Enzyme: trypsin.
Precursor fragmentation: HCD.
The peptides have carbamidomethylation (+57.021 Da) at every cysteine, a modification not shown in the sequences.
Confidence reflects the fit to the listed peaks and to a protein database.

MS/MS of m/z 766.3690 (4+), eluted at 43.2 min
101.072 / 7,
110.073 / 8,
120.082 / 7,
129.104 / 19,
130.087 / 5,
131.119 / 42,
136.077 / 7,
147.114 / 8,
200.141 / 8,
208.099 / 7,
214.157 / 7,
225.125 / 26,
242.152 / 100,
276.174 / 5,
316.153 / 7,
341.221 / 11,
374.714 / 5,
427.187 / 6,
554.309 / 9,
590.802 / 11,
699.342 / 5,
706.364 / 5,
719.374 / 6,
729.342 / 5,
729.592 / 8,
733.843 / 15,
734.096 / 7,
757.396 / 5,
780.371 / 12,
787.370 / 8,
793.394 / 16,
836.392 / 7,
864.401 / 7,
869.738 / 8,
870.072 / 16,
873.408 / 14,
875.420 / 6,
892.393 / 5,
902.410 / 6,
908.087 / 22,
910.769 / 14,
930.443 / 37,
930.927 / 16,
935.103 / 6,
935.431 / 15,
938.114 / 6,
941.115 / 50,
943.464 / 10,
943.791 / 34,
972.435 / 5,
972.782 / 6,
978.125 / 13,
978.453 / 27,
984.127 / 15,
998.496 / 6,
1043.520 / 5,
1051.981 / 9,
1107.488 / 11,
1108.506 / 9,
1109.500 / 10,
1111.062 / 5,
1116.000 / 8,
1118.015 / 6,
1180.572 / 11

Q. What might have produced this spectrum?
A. IQVDTFKQNENGEYTDHLHSASCQIK (0.99)

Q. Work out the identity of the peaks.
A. 147.114 (y1), 706.364 (y6), 793.394 (y7), 930.443 (y8), 1043.520 (y9), 1180.572 (y10), 590.802 (y10(2+)), 780.371 (y13(2+)), 873.408 (y15(2+)), 1051.981 (y18(2+)), 1116.000 (y19(2+)), 869.738 (y22(3+)), 908.087 (y23(3+)), 941.115 (y24(3+)), 242.152 (b2), 341.221 (b3), 892.393 (b23(3+)), 935.103 (b24(3+)), 972.782 (b25(3+)), 129.104 (y1-H2O), 130.087 (y1-NH3), 836.392 (y14-NH3(2+)), 864.401 (y15-H2O(2+)), 1107.488 (y19-NH3(2+)), 225.125 (b2-NH3), 875.420 (b15-H2O(2+)), 214.157 (a2), 276.174 (int(FK)), 316.153 (int(VDT)), 101.072 (imm. Q), 110.073 (imm. H), 120.082 (imm. F), 136.077 (imm. Y), 870.072 (y22(3+)+i), 935.431 (b24(3+)+i)

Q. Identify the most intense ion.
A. The m/z 242.152 peak is b2, meaning the first 2 residues (IQ), charge 1+.

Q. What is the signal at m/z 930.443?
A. m/z 930.443, ion y8, the last 8 residues (HSASCQIK), charge 1+.

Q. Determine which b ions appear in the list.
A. b2, b3, b23, b24 and b25.